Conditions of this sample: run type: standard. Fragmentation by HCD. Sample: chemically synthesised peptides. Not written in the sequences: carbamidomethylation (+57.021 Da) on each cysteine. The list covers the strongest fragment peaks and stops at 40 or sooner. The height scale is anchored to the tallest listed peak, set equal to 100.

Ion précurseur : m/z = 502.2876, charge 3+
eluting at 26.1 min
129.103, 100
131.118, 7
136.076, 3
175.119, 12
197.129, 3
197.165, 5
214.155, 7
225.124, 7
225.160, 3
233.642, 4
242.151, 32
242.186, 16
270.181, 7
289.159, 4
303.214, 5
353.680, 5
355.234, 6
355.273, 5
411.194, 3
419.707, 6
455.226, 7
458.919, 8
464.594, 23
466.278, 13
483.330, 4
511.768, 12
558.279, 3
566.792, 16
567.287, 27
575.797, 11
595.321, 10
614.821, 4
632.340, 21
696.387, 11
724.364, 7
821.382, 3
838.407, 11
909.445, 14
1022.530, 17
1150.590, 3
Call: IKIQLANEEYKR
Est. probability: 99%
Could also be: none in contention
Modifications: none | Theoretical neutral mass: 1503.8409 Da | Error: +0.0 ppm | Bond coverage: 11 of 11 | Observed mass: 1503.841 Da
Peak identities:
129.103, 100 [unassigned]
131.118, 7 [unassigned]
136.076, 3 [imm(Y)]
175.119, 12 [y1]
197.129, 3 [unassigned]
197.165, 5 [unassigned]
214.155, 7 [internal-IQ-CO]
225.124, 7 [unassigned]
225.160, 3 [b2-NH3]
233.642, 4 [y3++]
242.151, 32 [internal-IQ]
242.186, 16 [b2]
270.181, 7 [unassigned]
289.159, 4 [y4-H2O++]
303.214, 5 [y2]
353.680, 5 [y5-H2O++]
355.234, 6 [internal-IQL]
355.273, 5 [b3]
411.194, 3 [y6-NH3++]
419.707, 6 [y6++]
455.226, 7 [y7++]
458.919, 8 [unassigned]
464.594, 23 [y11+++]
466.278, 13 [y3]
483.330, 4 [b4]
511.768, 12 [y8++]
558.279, 3 [unassigned]
566.792, 16 [y9-H2O++]
567.287, 27 [y9-NH3++]
575.797, 11 [y9++]
595.321, 10 [y4]
614.821, 4 [unassigned]
632.340, 21 [y10++]
696.387, 11 [y11++]
724.364, 7 [y5]
821.382, 3 [y6-NH3]
838.407, 11 [y6]
909.445, 14 [y7]
1022.530, 17 [y8]
1150.590, 3 [y9]